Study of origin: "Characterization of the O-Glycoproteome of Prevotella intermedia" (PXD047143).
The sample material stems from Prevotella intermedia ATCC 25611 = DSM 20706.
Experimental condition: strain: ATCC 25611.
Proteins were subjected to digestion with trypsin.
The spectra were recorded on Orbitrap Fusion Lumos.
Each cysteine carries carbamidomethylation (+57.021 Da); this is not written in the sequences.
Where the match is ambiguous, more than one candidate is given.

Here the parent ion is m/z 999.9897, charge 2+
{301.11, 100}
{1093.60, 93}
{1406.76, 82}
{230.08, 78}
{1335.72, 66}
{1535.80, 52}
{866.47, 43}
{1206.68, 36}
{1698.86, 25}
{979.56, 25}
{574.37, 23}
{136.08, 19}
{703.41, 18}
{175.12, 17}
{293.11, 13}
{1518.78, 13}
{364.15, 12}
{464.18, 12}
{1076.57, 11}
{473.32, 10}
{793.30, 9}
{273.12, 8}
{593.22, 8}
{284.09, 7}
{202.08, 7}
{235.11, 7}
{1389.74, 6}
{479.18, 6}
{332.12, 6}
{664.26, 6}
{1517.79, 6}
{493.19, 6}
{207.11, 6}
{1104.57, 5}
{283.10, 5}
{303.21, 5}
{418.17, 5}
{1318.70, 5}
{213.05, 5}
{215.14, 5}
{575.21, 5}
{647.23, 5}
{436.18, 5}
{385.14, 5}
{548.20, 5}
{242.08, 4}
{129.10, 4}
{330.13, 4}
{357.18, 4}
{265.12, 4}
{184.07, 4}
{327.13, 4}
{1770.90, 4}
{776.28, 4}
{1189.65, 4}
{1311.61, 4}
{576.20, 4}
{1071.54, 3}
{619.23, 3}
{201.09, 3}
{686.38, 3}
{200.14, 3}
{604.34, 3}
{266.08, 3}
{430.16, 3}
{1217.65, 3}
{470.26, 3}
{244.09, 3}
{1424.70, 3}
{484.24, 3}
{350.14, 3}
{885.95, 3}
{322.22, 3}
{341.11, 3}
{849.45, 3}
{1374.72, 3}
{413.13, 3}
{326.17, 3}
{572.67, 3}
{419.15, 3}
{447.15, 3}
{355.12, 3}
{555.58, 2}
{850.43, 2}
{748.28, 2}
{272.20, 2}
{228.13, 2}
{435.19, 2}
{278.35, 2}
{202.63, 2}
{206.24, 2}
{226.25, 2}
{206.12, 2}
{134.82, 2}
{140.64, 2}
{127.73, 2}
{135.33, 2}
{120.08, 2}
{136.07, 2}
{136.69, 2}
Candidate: no reliable match
Measured neutral mass: 1997.965 Da